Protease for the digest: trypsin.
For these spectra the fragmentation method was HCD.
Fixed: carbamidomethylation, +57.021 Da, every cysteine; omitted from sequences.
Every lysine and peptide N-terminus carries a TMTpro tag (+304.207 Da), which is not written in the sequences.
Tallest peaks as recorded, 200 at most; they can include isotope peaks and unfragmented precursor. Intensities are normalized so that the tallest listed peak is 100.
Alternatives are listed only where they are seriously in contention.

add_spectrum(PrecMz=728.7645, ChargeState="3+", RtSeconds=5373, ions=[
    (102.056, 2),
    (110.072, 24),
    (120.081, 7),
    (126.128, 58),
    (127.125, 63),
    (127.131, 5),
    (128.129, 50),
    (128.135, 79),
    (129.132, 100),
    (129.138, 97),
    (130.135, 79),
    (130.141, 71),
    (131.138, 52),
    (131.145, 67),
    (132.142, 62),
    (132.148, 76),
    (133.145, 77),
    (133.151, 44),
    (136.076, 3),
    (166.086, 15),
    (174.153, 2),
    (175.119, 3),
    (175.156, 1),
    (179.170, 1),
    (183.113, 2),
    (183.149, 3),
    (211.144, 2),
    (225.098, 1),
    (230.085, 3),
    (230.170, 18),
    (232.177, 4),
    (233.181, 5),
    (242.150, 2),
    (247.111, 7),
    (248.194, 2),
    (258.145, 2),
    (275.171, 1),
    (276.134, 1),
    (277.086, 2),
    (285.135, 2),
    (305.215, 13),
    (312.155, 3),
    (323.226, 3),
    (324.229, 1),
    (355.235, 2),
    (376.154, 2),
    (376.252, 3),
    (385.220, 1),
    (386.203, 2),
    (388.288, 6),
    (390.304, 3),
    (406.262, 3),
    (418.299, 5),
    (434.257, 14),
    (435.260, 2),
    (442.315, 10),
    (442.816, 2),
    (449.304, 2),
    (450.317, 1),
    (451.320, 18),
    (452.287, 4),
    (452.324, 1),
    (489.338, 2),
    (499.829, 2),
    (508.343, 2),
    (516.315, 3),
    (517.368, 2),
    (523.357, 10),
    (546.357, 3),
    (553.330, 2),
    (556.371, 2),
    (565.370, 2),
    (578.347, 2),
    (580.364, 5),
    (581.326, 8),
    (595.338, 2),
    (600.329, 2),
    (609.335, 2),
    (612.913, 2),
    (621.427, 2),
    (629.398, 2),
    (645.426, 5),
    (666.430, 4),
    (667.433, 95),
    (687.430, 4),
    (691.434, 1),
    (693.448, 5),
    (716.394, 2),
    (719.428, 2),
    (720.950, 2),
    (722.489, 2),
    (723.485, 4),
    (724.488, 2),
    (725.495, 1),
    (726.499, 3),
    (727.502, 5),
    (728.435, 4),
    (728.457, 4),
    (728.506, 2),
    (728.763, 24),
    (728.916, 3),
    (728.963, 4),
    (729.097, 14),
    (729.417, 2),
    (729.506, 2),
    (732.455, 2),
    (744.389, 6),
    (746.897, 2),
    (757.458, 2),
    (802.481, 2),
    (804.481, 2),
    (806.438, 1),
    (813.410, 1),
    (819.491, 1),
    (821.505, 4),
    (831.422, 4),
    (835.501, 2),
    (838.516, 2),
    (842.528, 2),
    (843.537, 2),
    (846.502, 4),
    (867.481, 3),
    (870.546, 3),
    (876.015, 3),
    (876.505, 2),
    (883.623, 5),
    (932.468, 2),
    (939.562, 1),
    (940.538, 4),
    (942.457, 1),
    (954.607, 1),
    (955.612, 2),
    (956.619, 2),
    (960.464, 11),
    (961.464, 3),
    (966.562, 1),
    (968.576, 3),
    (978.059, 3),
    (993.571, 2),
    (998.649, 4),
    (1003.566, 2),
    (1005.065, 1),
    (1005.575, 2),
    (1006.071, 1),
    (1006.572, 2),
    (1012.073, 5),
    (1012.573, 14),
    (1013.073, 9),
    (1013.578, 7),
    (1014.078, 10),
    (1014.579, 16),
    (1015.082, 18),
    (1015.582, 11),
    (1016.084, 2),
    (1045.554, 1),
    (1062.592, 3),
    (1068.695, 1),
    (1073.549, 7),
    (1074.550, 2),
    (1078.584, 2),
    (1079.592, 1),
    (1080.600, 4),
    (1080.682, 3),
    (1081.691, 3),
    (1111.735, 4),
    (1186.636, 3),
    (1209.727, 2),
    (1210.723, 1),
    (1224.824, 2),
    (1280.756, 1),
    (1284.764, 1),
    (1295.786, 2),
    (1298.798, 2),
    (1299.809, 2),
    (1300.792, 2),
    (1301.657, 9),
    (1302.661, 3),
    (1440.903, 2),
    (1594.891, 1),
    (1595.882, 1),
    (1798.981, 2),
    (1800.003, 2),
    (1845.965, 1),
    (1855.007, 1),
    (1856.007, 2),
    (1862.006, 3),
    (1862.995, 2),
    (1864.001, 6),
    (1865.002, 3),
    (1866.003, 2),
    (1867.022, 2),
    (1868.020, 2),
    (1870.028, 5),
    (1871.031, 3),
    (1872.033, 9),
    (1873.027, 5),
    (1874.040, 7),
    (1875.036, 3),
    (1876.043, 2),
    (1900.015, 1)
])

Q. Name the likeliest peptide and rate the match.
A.
* EFYSEILDKK | 99%

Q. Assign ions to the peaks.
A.
mz,ion
102.056,immonium E
120.081,immonium F
126.128,reporter ion
127.125,reporter ion
127.131,reporter ion
128.129,reporter ion
128.135,reporter ion
129.132,reporter ion
129.138,reporter ion
130.135,reporter ion
130.141,reporter ion
131.138,reporter ion
131.145,reporter ion
132.142,reporter ion
132.148,reporter ion
133.145,reporter ion
133.151,reporter ion
136.076,immonium Y
305.215,intact tag
406.262,a1
434.257,b1
435.260,b1 13C
442.315,y2^2+
442.816,y2^2+ 13C
451.320,y1
452.324,y1 13C
499.829,y3^2+
553.330,a2
556.371,y4^2+
581.326,b2
612.913,y5^2+
716.394,a3
720.950,y7^2+
728.763,precursor^3+
729.097,precursor^3+ 13C
744.389,b3
802.481,y8^2+
813.410,b4-18
831.422,b4
867.481,b9^2+
876.015,y9^2+
883.623,y2
932.468,a5
942.457,b5-18
960.464,b5
961.464,b5 13C
998.649,y3
1045.554,a6
1073.549,b6
1074.550,b6 13C
1111.735,y4
1186.636,b7
1224.824,y5
1301.657,b8
1302.661,b8 13C
1440.903,y7

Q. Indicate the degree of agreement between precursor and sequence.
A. Calculated m/z 728.7626 implies an error of +2.6 ppm.

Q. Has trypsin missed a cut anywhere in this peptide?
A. Missed sites: 1, after K9.

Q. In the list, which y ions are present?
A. y1, y2, y3, y4, y5, y7, y8 and y9.

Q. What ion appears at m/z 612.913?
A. m/z 612.913 is due to y5^2+, that is, the last 5 residues (ILDKK), charge 2+.